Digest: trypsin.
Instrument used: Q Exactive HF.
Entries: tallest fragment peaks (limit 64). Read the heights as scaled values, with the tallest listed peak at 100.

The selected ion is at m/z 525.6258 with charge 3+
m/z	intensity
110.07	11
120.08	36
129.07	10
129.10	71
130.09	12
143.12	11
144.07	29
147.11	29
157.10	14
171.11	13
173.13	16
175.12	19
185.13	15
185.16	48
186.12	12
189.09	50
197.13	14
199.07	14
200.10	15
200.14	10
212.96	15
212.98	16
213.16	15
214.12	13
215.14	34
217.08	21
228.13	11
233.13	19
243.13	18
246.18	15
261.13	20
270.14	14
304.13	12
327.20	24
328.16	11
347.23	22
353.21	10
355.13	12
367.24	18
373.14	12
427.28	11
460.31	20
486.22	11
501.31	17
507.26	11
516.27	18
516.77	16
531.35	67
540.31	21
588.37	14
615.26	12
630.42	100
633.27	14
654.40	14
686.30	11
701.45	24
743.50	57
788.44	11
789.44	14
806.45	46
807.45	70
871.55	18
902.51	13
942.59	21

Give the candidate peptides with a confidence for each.
DTSSLEAQIVALTVK
Chance of being right: 0.99

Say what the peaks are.
129.10 -> y1-H2O, 130.09 -> y1-NH3, 147.11 -> y1, 189.09 -> a2, 199.07 -> b2-H2O, 217.08 -> b2, 246.18 -> y2, 347.23 -> y3, 373.14 -> b4-H2O, 427.28 -> y8-H2O++, 460.31 -> y4, 486.22 -> b5-H2O, 531.35 -> y5, 615.26 -> b6-H2O, 630.42 -> y6, 633.27 -> b6, 686.30 -> b7-H2O, 743.50 -> y7
Probable co-eluting peptide: VINVNLIGTFNVIR/3 at m/z 524.65, with 175.12 -> y1, 213.16 -> b2, 327.20 -> b3, 501.31 -> y4, 540.31 -> b5, 806.45 -> y7